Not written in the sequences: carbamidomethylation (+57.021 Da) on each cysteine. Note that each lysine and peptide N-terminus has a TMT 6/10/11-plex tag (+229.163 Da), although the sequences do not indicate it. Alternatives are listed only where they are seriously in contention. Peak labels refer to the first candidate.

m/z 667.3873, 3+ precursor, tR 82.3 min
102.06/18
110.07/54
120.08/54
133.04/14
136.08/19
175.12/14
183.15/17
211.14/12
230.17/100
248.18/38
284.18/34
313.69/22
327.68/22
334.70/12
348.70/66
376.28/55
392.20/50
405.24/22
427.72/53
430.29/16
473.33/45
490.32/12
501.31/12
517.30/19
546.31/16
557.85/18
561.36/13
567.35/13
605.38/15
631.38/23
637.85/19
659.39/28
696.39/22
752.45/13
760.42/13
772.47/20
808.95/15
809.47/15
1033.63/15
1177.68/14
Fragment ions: 376.28: y1, 605.38: y3, 752.45: y4, 1033.63: y7, 517.30: b3, 327.68: b4^2, 392.20: b5^2, 427.72: b6^2, 102.06: imm(E), 110.07: imm(H), 120.08: imm(F), 230.17: tag ion
Likeliest peptide: MVGHEALPLAFTQK
Probability: 0.99
Modified residues: only the fixed ones; Calculated mass: 1999.1330 Da; Precursor mass error: +3.5 ppm; Measured neutral mass: 1999.140 Da; Termini: one end was not made by the enzyme

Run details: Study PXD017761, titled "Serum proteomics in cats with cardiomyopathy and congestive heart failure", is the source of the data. The sample was sourced from Felis catus. The sample: material: serum. The peptides come from proteins digested with trypsin. For these measurements the instrument was Q Exactive.